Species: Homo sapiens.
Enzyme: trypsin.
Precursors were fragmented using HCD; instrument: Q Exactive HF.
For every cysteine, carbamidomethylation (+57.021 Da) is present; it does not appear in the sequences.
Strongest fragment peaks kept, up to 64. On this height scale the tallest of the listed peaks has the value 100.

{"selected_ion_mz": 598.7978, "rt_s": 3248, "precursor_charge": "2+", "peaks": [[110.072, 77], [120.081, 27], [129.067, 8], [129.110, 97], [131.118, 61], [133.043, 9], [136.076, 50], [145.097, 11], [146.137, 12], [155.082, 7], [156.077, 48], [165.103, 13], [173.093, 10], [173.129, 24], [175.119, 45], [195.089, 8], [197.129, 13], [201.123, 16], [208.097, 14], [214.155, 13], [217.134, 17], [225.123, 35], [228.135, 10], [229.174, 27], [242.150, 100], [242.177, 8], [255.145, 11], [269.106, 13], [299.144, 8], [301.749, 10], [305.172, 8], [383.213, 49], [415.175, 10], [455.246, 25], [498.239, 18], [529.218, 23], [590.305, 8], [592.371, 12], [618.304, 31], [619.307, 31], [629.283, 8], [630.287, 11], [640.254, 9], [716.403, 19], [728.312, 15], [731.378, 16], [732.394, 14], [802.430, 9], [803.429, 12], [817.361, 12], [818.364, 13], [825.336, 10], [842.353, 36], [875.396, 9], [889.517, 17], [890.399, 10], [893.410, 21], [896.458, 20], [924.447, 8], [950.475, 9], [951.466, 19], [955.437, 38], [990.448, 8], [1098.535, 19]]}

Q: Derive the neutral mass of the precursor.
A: The expression (m/z − 1.00728) × 2 evaluates to 1195.581 Da.

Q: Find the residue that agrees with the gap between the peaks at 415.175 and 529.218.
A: A gap of 114.043 fits asparagine (N), residue mass 114.043.

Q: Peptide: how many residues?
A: Its length is 10 residues.

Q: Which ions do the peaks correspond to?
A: 156.08 -> y1+ +H | 255.15 -> y2+ +V | 415.18 -> y3+ +C | 529.22 -> y4+ +N | 728.31 -> y6+ +AQ | 842.35 -> y7+ +N | 955.44 -> y8+ +I | 242.15 -> b2+ +LQ | 640.25 -> y5-NH3+ | 825.34 -> y7-NH3+ | 225.12 -> b2-NH3+ | 214.16 -> a2+ | 110.07 -> Imm-H | 133.04 -> Imm-C(cam)

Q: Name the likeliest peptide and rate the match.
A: LQINAQNCVH
Conf.: almost certain

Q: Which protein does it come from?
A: Electron transfer flavoprotein-ubiquinone oxidoreductase, mitochondrial (ETFDH, Q16134), residues 579 to 588.

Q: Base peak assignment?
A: m/z 242.150 is assigned as b2+, that is, the first 2 residues (LQ), charge 1+.

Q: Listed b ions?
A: b2.

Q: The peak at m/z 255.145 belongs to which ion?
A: Ion y2+ is the peak at m/z 255.145: the last 2 residues (VH), charge 1+.